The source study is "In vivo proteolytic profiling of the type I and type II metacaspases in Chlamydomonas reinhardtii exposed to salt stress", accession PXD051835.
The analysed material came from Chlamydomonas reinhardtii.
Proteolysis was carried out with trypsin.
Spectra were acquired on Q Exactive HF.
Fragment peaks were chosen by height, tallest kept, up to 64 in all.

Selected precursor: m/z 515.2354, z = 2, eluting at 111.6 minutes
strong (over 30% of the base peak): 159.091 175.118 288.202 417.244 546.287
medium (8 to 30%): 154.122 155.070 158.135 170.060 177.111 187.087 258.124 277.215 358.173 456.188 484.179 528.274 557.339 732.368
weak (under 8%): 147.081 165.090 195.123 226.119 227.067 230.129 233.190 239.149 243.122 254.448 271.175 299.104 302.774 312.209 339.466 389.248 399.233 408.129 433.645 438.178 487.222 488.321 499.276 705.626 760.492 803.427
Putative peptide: [Gln->pyro-Glu]-QDAWEELR
Reliability: 99%
Chemical formula: C45H64N12O16; Calculated monoisotopic mass: 1028.4563 Da; Precursor mass error: -0.1 ppm; Share of listed intensity explained: 66%; Backbone bonds with an ion: 6 of 7; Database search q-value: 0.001; Source protein: 30S ribosomal protein 3, chloroplastic (CHLRE_02g083950v5, A8I8A3); Order taken from the database: Q1-D2
Assigned peaks:
m/z 159.091: imm. W
m/z 175.118: y1+
m/z 227.067: b2+
m/z 230.129: internal AW-CO
m/z 258.124: internal AW
m/z 271.175: y2-NH3+
m/z 288.202: y2+
m/z 358.173: y5-NH3++
m/z 399.233: y3-H2O+
m/z 417.244: y3+
m/z 456.188: a4+
m/z 484.179: b4+
m/z 528.274: y4-H2O+
m/z 546.287: y4+
m/z 732.368: y5+